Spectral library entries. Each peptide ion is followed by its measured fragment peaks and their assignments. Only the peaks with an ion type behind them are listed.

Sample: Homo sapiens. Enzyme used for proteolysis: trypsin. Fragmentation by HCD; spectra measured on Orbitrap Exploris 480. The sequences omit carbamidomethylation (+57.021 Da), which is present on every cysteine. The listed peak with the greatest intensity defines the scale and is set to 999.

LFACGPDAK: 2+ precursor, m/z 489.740
120.081 574 imm(F)
129.102 173 y1-H2O
147.113 110 y1
201.123 103 y2-NH3
218.150 109 y2
233.165 650 a2
261.160 214 b2
270.109 93 int GPD
487.251 241 y5
647.282 265 y6
718.320 999 y7
865.388 266 y8
Reliability: 0.99

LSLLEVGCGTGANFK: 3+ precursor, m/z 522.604
120.080 299 imm(F)
129.103 276 y1-H2O
130.087 228 y1-NH3
133.044 469 imm(C(cam))
173.129 296 a2
199.180 343 int LL-CO
201.124 583 b2
227.175 243 int LL
296.198 423 b3-H2O
314.206 333 b3
419.188 258 y8-NH3(2+)
536.281 847 y5
556.337 513 b5
637.326 334 y6
676.341 421 y7-H2O
694.349 999 y7
854.376 366 y8
893.392 719 y9-H2O
911.407 453 y9
Reliability: 0.99

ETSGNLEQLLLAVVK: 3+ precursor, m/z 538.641
147.112 143 y1
199.180 82 int LL-CO
213.087 107 b2-H2O
227.175 83 int LL
246.181 241 y2
259.103 173 int SGN
284.196 84 int LAV
298.213 83 int LLA
345.250 131 y3
397.281 119 int LLAV
416.285 364 y4
471.182 241 b5-H2O
472.167 78 b5-NH3
489.189 188 b5
529.369 833 y5
584.266 455 b6-H2O
602.277 271 b6
642.453 999 y6
713.304 164 b7-H2O
731.324 102 b7
755.536 564 y7
841.376 74 b8-H2O
842.357 103 b8-NH3
859.377 147 b8
866.572 191 y8-NH3
883.596 445 y8
954.457 75 b9-H2O
972.458 82 b9
1012.643 108 y9
Reliability: 0.99

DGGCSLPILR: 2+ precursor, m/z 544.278
133.042 169 imm(C(cam))
145.061 34 a2
173.055 126 b2
175.118 126 y1
230.077 74 b3
288.204 44 y2
362.111 37 a4
390.107 50 b4
481.308 37 y4-NH3
498.337 999 y4
611.420 260 y5
698.454 636 y6
858.482 131 y7
915.509 61 y8
Reliability: 0.99

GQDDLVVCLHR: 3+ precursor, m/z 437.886
169.061 301 b2-NH3
175.119 316 y1
186.087 246 b2
293.150 89 y4(2+)
312.178 155 y2
342.682 185 y5(2+)
344.146 309 int DDL
392.217 196 y6(2+)
425.262 191 y3
448.758 86 y7(2+)
563.790 115 y9(2+)
585.292 733 y4
684.359 999 y5
783.427 365 y6
Reliability: 0.99

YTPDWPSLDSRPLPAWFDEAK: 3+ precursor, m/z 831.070
129.102 27 y1-H2O
136.075 139 imm(Y)
147.113 43 y1
159.091 215 imm(W)
185.092 72 int PS
213.087 307 int PD
218.149 79 y2
237.123 312 a2
265.118 195 b2
329.182 26 y3-H2O
347.192 62 y3
371.171 46 int WPS
399.166 231 int PDW
413.203 34 int PSLD
462.220 29 y4
609.287 28 y5
708.866 201 y12(2+)
743.031 356 y19(3+)
766.385 33 y13(2+)
776.712 29 y20(3+)
795.365 27 y6
822.926 26 y14(2+)
825.068 32 precursor-H2O(3+)
825.391 41 precursor-NH3(3+)
866.440 110 y15(2+)
906.459 30 y16-NH3(2+)
914.964 999 y16(2+)
963.451 67 y8
1008.005 346 y17(2+)
1065.520 164 y18(2+)
1105.536 28 y19-NH3(2+)
1114.049 479 y19(2+)
1173.586 42 y10
1416.711 41 y12
Reliability: 0.99